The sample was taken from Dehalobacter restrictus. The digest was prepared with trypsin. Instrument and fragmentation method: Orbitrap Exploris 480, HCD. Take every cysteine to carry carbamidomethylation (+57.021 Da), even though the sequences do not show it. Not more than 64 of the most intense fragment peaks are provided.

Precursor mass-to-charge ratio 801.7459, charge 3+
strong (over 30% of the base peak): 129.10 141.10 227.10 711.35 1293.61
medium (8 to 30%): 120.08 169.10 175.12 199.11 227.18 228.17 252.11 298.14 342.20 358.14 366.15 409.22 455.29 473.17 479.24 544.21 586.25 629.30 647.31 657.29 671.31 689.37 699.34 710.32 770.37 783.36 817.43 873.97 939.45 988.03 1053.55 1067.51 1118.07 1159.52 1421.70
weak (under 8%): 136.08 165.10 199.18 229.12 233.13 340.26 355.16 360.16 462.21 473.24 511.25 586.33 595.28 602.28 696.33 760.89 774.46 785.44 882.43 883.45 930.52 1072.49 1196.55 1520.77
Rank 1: APEMDIILVKPEQGVSTADAYR
Estimated confidence: confident, 99%
Also possible: -
Modifications: none; Calculated monoisotopic mass: 2402.2152 Da; Precursor error: +0.3 ppm; Explained intensity: 78%; Protein's organism: Dehalobacter restrictus; Order not fixed by the main ion series: A1-P2, A18-D19, A20-Y21
Interpreted peaks: 136.08 is imm. Y, 141.10 is a2, 169.10 is b2, 175.12 is y1, 199.11 is int(PE-CO), 199.18 is int(II-CO), 227.10 is int(PE), 227.18 is int(II), 228.17 is int(VK), 229.12 is int(DI), 298.14 is b3, 340.26 is int(IIL), 342.20 is int(DII), 355.16 is int(PEQ), 358.14 is int(PEM), 360.16 is int(MDI), 409.22 is y3, 455.29 is int(DIIL), 473.17 is int(PEMD), 511.25 is int(PEQGV), 544.21 is b5, 586.25 is int(PEMDI), 595.28 is y5, 629.30 is a6, 647.31 is y12(2+), 657.29 is b6, 696.33 is y6, 699.34 is int(PEMDII), 711.35 is y13(2+), 760.89 is y14(2+), 770.37 is b7, 783.36 is y7, 817.43 is y15(2+), 873.97 is y16(2+), 882.43 is y8, 930.52 is y17(2+), 939.45 is y9, 988.03 is y18(2+), 1053.55 is y19(2+), 1067.51 is y10, 1118.07 is y20(2+), 1196.55 is y11, 1293.61 is y12, 1421.70 is y13, 1520.77 is y14